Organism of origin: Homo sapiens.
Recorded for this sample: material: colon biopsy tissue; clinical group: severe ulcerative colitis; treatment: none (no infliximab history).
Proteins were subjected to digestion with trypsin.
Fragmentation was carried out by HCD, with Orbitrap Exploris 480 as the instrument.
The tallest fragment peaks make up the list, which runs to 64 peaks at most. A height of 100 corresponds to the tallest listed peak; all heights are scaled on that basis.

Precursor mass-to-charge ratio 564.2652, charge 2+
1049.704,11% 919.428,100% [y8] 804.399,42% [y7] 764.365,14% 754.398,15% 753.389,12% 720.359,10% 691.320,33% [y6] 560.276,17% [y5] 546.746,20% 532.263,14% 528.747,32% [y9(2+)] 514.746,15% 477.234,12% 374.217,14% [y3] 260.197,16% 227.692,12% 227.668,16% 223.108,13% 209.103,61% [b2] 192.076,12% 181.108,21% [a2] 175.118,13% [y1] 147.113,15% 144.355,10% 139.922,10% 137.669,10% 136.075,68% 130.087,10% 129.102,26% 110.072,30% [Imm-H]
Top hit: AHDLMADAQR (99%)
Modified residues: none; Precursor error: -2.7 ppm; Intensity explained: 52%; Bonds covered: 7 of 9; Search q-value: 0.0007; From protein: Arylsulfatase A (ARSA, P15289); Location: 205-214; Species: Homo sapiens; Precursor neutral mass: 1126.516 Da; Cleavage: one end was not made by the enzyme; Residues the ladder does not order: A6-D7, A8-Q9